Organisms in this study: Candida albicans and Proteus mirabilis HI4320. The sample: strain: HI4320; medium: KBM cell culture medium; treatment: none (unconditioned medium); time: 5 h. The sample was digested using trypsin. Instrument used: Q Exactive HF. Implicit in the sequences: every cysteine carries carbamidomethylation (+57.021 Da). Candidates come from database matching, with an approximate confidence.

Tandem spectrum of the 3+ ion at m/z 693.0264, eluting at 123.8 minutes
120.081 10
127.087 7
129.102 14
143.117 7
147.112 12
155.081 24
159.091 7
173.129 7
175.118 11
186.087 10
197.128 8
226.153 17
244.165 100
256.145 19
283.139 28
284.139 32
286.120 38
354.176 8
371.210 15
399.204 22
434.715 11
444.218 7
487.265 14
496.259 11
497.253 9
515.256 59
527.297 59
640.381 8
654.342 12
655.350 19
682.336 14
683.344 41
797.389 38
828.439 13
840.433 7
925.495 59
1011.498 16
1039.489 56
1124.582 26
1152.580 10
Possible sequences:
1. RAESAPANAGGGLPGMLPWPK [99%]
Modified residues: none; Elemental formula: C92H145N27O26S; Monoisotopic mass: 2076.0575 Da; Error: -0.1 ppm; Protein's organism: Proteus mirabilis; Observed mass: 2076.057 Da; Order not fixed by the main ion series: R1-S4, P6-A7, G15-M16, P18-W19
Matched peaks:
- y2, 244.165
- y4, 527.297
- y8, 925.495
- b5, 515.256
- b12, 1039.489
- b7, 683.344
- b8, 797.389
- int(PGM), 286.120
- int(PW), 284.139
- int(PAN), 283.139
- a13, 1124.582
- int(PG), 155.081
- int(LPGM), 399.204
- a7, 655.350
- int(PW-CO), 256.145
- y2-H2O, 226.153
- a12, 1011.498
- y1-H2O, 129.102
- int(PGMLPW), 682.336
- a5, 487.265
- y7, 828.439
- y1, 147.112
- int(PGMLP), 496.259
- b9^2+, 434.715
- b13, 1152.580
- int(AN), 186.087
- int(APAN), 354.176
- y5, 640.381
- imm(W), 159.091
- b4, 444.218
- int(PG-CO), 127.087